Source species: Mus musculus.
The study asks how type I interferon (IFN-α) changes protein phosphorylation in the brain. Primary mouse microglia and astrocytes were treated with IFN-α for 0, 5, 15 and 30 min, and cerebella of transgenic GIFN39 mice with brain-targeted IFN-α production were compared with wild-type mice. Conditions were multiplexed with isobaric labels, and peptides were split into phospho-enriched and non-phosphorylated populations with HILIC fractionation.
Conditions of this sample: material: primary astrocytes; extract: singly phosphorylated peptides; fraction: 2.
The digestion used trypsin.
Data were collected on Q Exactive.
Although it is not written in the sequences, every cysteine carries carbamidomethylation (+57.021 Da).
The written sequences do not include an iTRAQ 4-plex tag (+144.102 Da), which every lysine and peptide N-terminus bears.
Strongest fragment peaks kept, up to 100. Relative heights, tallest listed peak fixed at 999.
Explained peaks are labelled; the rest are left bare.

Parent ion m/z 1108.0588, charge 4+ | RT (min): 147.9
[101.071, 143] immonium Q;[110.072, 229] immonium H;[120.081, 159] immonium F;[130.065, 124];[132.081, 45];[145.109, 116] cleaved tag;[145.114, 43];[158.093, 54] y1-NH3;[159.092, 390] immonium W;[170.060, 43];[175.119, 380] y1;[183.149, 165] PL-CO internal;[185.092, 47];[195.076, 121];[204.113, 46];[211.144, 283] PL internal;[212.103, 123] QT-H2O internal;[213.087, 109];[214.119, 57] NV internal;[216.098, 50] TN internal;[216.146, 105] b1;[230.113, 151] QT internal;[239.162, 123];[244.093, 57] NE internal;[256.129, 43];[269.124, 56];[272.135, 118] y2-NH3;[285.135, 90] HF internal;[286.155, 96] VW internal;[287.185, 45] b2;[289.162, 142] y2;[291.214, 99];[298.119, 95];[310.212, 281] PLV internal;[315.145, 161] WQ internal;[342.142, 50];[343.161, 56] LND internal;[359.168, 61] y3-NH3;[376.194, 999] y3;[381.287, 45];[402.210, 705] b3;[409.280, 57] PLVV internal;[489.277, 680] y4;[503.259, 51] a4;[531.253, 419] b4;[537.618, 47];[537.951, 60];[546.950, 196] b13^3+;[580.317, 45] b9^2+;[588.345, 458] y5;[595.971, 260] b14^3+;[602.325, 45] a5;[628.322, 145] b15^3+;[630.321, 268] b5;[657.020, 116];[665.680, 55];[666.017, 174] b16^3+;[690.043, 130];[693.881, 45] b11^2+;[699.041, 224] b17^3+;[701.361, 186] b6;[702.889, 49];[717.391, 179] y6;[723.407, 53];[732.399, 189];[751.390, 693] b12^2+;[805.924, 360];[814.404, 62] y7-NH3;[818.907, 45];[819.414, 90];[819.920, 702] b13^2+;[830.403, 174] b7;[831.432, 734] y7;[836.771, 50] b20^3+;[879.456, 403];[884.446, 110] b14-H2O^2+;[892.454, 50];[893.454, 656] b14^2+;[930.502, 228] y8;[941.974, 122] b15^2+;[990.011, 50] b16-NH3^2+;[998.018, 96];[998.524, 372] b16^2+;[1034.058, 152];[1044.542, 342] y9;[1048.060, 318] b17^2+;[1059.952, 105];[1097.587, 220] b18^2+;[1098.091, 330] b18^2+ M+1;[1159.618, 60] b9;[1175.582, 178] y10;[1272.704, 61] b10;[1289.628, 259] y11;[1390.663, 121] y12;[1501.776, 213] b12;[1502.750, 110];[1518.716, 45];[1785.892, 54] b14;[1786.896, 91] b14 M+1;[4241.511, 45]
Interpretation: AADEVAEGKLNDHFPLVVWQTGSGTQTNMNVNEVISNR (prob. 0.99)
Elemental formula: C185[13C]6H302N54[15N]2O63S; Theoretical neutral mass: 4428.2012 Da; Share of listed intensity explained: 82%; Order not fixed by the main ion series: G8-K9, W19-Q20, T21-Q26